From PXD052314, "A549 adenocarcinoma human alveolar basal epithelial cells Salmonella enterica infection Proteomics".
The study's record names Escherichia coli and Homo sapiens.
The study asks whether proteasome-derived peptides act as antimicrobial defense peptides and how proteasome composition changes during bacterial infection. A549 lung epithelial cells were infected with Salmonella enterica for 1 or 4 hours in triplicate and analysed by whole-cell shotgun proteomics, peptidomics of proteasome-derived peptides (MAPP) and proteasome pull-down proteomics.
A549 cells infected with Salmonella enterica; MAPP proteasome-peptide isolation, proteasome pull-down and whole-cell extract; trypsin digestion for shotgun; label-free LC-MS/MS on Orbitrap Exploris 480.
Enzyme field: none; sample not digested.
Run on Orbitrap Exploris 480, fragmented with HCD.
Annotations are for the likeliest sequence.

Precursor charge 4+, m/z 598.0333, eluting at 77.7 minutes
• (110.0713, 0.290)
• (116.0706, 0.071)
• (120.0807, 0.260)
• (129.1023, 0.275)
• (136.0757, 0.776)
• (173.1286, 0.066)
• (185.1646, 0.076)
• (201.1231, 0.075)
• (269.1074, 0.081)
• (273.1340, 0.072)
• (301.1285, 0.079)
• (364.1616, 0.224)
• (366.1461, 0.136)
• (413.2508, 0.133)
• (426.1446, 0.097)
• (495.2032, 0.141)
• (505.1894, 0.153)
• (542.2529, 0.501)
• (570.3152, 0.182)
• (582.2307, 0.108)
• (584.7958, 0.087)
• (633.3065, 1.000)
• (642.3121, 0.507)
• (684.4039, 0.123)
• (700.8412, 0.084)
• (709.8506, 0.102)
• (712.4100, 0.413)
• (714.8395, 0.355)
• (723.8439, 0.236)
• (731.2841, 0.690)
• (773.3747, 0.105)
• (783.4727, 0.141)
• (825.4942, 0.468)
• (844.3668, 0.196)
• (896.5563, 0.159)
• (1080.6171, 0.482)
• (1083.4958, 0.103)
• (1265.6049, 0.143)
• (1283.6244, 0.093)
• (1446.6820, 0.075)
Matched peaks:
y4	505.1894
y6 +PE	731.2841
y6++	366.1461
y7 +L	844.3668
b4	570.3152
b8	1083.4958
b8++	542.2529
b10 +IS	1283.6244
b10++	642.3121
b11 +Y	1446.6820
b11++	723.8439
b12++ +V	773.3747
b10-H2O	1265.6049
b10-H2O++	633.3065
b11-H2O++	714.8395
int(IS-CO)	173.1286
int(IS)	201.1231
int(HM)	269.1074
int(PEH)	364.1616
int(PEHM)	495.2032
int(PEHMS)	582.2307
immonium H	110.0713
immonium Y	136.0757
Leading candidate: LYRHPWDDISYVLPEHMSM
Conf.: 90%
Runners-up: none
Theoretical neutral mass: 2388.1031 Da
Matched intensity: 67%
Bond coverage: 7 of 18
Protein: ATP-citrate synthase (ACLY, P53396)
Position in protein: 1083-1101
Stretches of unproven order: L1-H4, P5-D8, I9-S10, P14-E15, H16-M19